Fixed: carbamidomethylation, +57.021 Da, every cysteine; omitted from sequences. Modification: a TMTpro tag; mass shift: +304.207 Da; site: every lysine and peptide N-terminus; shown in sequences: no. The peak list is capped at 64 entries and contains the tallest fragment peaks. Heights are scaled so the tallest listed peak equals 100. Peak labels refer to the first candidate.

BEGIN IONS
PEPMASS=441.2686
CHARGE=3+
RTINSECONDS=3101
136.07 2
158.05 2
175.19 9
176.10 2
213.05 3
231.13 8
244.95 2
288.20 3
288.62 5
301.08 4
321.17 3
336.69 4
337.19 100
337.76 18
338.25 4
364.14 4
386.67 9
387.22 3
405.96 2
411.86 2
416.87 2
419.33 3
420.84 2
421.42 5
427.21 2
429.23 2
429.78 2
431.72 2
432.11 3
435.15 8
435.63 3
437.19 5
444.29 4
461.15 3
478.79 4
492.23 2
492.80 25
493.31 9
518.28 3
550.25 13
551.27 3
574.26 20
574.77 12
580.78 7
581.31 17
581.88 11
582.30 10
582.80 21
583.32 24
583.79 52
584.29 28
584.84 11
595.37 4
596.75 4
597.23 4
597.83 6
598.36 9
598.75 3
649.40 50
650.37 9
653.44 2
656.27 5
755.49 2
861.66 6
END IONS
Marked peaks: 158.05 -> y1-NH3 | 175.19 -> y1 | 231.13 -> b1++ | 321.17 -> y2-NH3 | 337.19 -> b3++ | 386.67 -> b4++ | 419.33 -> y3-H2O | 437.19 -> y3 | 492.80 -> b6++ | 550.25 -> y4 | 551.27 -> y4 isotope | 574.26 -> b7++ | 649.40 -> y5 | 650.37 -> y5 isotope | 861.66 -> y7
Ranking:
1) RPDVIVYR [99%]
Molecular formula: C54[13C]7H101N15[15N]2O15
Error: +0.1 ppm
Intensity explained: 44%
Bond coverage: 6 of 7
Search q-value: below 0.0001
Observed mass: 1320.784 Da
Residues the ladder does not order: P2-D3

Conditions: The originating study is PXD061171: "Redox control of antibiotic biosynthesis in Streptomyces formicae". The sample originates from Streptomyces formicae. Conditions of this sample: material: whole-cell biomass; medium: SFM agar; time: 5 days growth. Protease: trypsin. Acquisition: CID on Orbitrap Eclipse. Fragment m/z values are accurate only to about 0.5.